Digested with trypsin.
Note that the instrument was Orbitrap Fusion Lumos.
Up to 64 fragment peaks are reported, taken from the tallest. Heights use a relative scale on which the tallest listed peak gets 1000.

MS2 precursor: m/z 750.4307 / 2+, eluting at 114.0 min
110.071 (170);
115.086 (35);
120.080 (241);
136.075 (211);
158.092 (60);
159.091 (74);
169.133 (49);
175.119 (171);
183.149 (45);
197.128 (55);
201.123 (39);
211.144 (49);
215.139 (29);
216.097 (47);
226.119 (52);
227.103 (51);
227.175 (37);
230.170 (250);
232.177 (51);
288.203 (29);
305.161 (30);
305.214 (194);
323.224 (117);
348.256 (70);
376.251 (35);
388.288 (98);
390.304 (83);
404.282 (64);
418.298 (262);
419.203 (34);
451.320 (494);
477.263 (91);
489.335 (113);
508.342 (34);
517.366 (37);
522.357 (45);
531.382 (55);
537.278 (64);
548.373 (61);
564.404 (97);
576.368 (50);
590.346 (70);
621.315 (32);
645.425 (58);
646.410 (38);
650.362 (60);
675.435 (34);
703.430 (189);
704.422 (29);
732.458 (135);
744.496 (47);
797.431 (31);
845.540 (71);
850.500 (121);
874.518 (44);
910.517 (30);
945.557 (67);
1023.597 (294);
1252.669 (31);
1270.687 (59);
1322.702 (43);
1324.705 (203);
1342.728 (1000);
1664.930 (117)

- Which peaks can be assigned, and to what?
  m/z 175.119: y1 +R
m/z 537.278: y4 +TNF
m/z 650.362: y5 +L
m/z 797.431: y6 +F
m/z 910.517: y7 +L
m/z 1023.597: y8 +L
m/z 477.263: b2 +(tmtpro)-GD
m/z 590.346: b3 +L
m/z 703.430: b4 +L
m/z 850.500: b5 +F
m/z 158.092: y1-NH3
m/z 305.161: y2-NH3
m/z 419.203: y3-NH3
m/z 675.435: a4
m/z 120.080: imm. F
m/z 305.214: intact tag

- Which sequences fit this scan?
  (tmtpro)-GDLLFLTNFR (99%)